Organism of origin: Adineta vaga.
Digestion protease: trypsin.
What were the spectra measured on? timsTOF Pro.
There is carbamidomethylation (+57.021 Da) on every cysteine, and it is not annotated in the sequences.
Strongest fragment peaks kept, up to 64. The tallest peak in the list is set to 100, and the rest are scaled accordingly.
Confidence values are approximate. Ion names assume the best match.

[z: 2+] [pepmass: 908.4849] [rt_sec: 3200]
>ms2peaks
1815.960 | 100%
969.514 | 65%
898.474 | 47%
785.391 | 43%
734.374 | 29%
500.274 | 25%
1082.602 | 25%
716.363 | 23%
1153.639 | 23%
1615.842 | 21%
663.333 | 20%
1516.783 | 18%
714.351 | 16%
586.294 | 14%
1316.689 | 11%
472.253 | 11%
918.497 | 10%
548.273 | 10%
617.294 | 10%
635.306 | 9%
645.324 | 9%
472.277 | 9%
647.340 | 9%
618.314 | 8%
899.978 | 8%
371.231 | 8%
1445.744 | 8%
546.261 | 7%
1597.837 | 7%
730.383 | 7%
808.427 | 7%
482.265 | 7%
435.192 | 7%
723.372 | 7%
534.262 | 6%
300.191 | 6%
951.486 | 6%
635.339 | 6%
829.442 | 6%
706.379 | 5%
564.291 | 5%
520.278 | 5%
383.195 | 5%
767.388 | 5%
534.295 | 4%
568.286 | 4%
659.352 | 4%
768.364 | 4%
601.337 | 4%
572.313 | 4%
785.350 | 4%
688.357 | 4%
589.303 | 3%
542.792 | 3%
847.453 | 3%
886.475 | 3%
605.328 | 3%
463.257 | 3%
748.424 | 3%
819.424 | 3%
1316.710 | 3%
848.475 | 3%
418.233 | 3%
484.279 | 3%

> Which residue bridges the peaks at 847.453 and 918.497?
Observed difference: 71.044. Matching residue: alanine (A). Residue mass: 71.037.

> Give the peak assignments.
472.253	y4
586.294	y5
714.351	y6
785.391	y7
898.474	y8
969.514	y9
1082.602	y10
1153.639	y11
1316.689	y12
1445.744	y13
723.372	y13++
1516.783	y14
1615.842	y15
808.427	y15++
300.191	b3
371.231	b4
500.274	b5
663.333	b6
734.374	b7
847.453	b8
918.497	b9
568.286	y5-H2O
767.388	y7-H2O
768.364	y7-NH3
951.486	y9-H2O
1597.837	y15-H2O
482.265	b5-H2O
645.324	b6-H2O
716.363	b7-H2O
829.442	b8-H2O
472.277	a5
635.339	a6
706.379	a7
899.978	parent-NH3++
1815.960	parent

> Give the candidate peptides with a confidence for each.
1. TVVAEYAIALAQNHSTK - confident

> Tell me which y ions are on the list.
y4, y5, y6, y7, y8, y9, y10, y11, y12, y13, y14 and y15.